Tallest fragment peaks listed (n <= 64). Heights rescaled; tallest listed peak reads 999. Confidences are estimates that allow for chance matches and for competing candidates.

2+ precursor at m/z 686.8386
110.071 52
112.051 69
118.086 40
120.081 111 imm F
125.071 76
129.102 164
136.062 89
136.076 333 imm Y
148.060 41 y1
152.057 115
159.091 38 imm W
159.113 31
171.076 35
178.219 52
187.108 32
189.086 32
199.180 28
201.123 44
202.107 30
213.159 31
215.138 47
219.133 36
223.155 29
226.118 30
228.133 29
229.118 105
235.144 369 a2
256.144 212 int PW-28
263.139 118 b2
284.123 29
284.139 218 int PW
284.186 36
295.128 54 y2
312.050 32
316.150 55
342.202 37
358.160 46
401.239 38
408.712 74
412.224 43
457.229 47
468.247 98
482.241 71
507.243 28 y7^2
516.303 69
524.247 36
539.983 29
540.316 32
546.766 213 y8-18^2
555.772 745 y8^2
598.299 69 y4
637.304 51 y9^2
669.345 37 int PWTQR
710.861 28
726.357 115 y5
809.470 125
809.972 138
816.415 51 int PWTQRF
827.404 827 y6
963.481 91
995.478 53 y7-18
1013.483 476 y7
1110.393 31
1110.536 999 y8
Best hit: VYPWTQRFFE [secure]
Modifications: none | Elemental formula: C68H89N15O16 | Calculated monoisotopic mass: 1371.6612 Da | Error: +1.1 ppm | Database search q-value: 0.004 | Observed mass: 1371.663 Da

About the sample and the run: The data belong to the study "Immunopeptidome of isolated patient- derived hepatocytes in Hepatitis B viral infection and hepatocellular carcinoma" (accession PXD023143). The sample derives from Homo sapiens. Sample conditions: extract: HLA-I bound peptides (immunoprecipitation). These are peptides measured without any protease digest. How were the spectra acquired? On Orbitrap Fusion Lumos, using HCD.